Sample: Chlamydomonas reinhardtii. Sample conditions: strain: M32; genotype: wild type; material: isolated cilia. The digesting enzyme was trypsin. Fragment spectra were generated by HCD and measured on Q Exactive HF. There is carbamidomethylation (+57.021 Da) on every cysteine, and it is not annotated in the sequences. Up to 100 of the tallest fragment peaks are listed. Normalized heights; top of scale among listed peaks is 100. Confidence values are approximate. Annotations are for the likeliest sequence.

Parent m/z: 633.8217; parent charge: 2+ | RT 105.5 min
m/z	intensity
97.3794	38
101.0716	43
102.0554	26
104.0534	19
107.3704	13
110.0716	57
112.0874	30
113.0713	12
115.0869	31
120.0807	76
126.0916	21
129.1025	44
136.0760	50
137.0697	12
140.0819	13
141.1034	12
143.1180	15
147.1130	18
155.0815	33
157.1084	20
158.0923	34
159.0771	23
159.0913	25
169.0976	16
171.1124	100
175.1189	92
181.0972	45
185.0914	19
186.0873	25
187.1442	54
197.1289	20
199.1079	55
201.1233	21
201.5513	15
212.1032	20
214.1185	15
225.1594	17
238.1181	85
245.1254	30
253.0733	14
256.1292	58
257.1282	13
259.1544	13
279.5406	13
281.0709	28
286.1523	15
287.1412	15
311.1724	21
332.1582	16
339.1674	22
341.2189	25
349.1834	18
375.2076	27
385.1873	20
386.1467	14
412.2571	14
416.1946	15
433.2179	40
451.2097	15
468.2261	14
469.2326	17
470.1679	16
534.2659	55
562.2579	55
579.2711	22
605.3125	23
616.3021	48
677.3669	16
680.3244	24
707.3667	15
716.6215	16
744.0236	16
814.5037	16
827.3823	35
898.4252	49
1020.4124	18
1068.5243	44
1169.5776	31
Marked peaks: y1+ 175.1189 | y3+ 349.1834 | y5+ 579.2711 | y6+ 680.3244 | y7+ 827.3823 | y8+ 898.4252 | y10+ 1068.5243 | y11+ 1169.5776 | b2+ 199.1079 | b3+ 256.1292 | y1-H2O+ 157.1084 | y1-NH3+ 158.0923 | y2-NH3+ 245.1254 | y3-NH3+ 332.1582 | b2-H2O+ 181.0972 | b3-H2O+ 238.1181 | a2+ 171.1124 | imm E 102.0554 | imm R-NH3 112.0874 | imm F 120.0807
Candidate: PTGLAFTTESSR 99%
Mods: none | Molecular formula: C54H87N15O20 | Calculated mass: 1265.6252 Da | Precursor mass error: +2.9 ppm | Share of listed intensity explained: 40% | Backbone bonds with an ion: 9 of 11 | Precursor neutral mass: 1265.629 Da | Residues the ladder does not order: T8-E9